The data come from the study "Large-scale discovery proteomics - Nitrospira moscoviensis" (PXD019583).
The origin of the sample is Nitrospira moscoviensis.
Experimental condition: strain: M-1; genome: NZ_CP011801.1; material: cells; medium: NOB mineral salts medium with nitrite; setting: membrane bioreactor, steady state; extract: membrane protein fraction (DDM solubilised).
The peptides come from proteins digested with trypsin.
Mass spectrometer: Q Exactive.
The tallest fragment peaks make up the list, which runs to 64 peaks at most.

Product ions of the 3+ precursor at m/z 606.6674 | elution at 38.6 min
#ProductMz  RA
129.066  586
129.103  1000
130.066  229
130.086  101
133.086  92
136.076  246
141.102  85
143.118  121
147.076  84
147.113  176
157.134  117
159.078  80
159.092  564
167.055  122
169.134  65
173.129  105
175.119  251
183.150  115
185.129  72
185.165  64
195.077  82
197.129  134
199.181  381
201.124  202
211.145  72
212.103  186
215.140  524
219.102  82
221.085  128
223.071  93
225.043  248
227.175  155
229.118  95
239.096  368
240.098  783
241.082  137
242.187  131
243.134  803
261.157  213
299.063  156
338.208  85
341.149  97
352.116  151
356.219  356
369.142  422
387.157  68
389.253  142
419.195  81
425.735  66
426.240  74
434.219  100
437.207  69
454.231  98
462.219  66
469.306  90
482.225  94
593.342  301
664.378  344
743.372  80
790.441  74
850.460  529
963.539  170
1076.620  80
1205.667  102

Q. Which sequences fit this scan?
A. EQEILELIWAGFKNK - almost certain, 99%

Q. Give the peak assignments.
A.
- y1-H2O, 129.10
- y1-NH3, 130.09
- y1, 147.11
- W immonium, 159.09
- b2-H2O, 240.10
- b2-NH3, 241.08
- y2, 261.16
- internal EIL-H2O, 338.21
- internal EIL, 356.22
- b3-H2O, 369.14
- b3, 387.16
- y3, 389.25
- y7(2+), 425.74
- internal ILEL, 469.31
- b4-H2O, 482.23
- y5, 593.34
- y6, 664.38
- y7, 850.46
- y8, 963.54
- y9, 1076.62
- y10, 1205.67

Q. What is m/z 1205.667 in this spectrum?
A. The signal at m/z 1205.667 corresponds to y10, namely the last 10 residues (ELIWAGFKNK), charge 1+.

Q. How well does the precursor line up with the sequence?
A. Theoretical m/z = 606.6647, thus error = +4.4 ppm.